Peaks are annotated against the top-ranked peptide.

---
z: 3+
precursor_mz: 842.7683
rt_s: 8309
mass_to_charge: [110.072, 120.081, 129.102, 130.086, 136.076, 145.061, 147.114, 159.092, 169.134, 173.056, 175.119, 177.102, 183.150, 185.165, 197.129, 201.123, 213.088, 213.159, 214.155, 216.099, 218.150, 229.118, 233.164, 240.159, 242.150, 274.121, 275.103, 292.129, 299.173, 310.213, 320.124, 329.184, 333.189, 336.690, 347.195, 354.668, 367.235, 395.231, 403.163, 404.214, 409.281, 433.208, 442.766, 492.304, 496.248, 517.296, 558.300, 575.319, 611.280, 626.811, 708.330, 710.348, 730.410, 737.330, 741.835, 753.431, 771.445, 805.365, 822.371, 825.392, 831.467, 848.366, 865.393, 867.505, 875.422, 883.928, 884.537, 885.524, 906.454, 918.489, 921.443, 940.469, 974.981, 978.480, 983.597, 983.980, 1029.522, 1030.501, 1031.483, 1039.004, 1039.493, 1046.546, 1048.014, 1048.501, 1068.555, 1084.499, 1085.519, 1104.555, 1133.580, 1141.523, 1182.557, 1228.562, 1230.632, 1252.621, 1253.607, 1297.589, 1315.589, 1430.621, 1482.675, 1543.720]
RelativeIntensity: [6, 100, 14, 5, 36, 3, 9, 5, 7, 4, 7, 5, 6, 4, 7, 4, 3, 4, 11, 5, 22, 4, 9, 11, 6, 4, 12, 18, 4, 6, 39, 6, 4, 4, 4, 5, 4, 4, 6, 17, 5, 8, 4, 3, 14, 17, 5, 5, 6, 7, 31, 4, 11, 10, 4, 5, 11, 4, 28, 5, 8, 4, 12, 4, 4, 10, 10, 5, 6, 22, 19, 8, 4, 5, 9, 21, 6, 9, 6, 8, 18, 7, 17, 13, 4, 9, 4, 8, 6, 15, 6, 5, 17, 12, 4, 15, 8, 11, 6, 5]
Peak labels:
175.12,y1
333.19,y3
496.25,y4
611.28,y5
708.33,y6
354.67,y6²⁺
822.37,y7
921.44,y8
1084.50,y9
1141.52,y10
1228.56,y11
1315.59,y12
1430.62,y13
1543.72,y14
242.15,b2
299.17,b3
575.32,b5
771.45,b7
884.54,b8
983.60,b9
1297.59,y12-H2O
395.23,b4-NH3
558.30,b5-NH3
753.43,b7-H2O
867.51,b8-NH3
214.16,a2
310.21,int. PVL
409.28,int. PVLV
136.08,imm Y
Possible identities:
#1 QIGLYPVLVIDSSGYVNPN[Deamidated]YTGR (0.99)
Modifications: deamidation on N19
Chemical formula: C115H176N28O36
Mass error: +1.1 ppm
Share of listed intensity explained: 30%
Backbone bonds with an ion: 18 of 22
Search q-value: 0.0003

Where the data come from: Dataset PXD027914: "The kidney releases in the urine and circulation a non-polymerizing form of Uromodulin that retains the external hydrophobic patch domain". The specimen is from Homo sapiens. Conditions of this sample: material: urine; method: Orbitrap Exploris 480, FAIMS 3 compensation voltages, 180 min gradient. Digested with trypsin. Acquired with HCD fragmentation.